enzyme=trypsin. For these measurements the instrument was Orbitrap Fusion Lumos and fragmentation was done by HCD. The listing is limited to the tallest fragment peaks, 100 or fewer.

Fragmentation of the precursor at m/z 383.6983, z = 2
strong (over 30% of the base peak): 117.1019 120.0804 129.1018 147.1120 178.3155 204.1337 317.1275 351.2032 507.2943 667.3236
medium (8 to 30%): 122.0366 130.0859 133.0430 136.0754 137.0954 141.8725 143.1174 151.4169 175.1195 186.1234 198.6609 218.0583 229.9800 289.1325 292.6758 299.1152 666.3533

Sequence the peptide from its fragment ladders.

The uncharged mass of the precursor at m/z 383.6983 (2+) is 765.382 Da.

y ladder, starting at 19.018 for water plus a proton, read from the C-terminus:
y1 147.1120: +128.0942 = K
y2 204.1337: +57.0217 = G
y3 351.2032: +147.0695 = F
y 507.2943: +156.0911 = a mass that would fit R, or G + V
y 667.3236: +160.0293 = C(+57.02)
Step from the final y ion to the whole peptide (MH+): 99.07 = V

What the steps support is VC[+57.0215]<gap 156.0911>FGK; they leave the rest open.

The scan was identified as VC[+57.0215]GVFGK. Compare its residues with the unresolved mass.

156.0911 Da is GV, whose residues add up to 156.090.
Total: 765.384 Da calculated, 765.382 Da from the precursor.

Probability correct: 0.99
Peak labels: 120.0804 imm. F | 129.1018 y1-H2O | 130.0859 y1-NH3 | 133.0430 imm. C(cam) | 147.1120 y1 | 186.1234 y2-H2O | 204.1337 y2 | 218.0583 internal-C[+57.0215]G | 289.1325 a3 | 299.1152 b3-H2O | 317.1275 b3 | 351.2032 y3 | 507.2943 y5 | 667.3236 y6